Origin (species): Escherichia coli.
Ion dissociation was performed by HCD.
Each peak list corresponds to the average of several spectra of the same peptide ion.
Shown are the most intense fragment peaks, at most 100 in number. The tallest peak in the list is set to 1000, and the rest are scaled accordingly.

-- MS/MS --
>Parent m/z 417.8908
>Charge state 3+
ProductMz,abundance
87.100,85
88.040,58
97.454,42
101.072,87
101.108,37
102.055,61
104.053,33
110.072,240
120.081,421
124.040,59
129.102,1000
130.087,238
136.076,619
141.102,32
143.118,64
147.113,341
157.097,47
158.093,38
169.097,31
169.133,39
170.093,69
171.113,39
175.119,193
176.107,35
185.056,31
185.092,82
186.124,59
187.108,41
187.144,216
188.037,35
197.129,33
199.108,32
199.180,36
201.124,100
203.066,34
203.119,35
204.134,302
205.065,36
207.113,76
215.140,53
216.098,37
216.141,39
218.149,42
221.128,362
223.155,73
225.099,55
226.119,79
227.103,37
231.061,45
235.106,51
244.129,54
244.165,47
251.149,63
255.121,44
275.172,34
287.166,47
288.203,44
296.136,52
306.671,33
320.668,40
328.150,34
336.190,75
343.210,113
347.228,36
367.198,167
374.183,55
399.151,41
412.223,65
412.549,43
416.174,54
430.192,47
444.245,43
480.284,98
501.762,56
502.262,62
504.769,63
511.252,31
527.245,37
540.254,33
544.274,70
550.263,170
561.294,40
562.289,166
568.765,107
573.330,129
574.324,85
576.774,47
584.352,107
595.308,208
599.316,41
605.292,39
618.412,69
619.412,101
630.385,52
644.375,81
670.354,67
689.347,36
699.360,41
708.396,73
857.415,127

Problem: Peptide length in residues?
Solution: It has 11 residues.

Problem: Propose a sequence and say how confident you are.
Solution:
  KDGN(+0.98)KLDLYGK (high)

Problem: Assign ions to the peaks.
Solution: y1-18 = 129.102; immonium Y = 136.076; y1 = 147.113; y2 = 204.134; y1-17 = 130.087; y5 = 595.308; y3 = 367.198; y10^2 = 562.289; y4 = 480.284; b2-18 = 226.119; y6 = 708.396; b5 = 544.274; y9^2 = 504.769; y2-18 = 186.124; immonium D = 88.040; b2 = 244.129; b4 = 416.174; b4-17 = 399.151; y2-17 = 187.108; b6-17^2 = 320.668; a1 = 101.108; b5-17 = 527.245; b2-17 = 227.103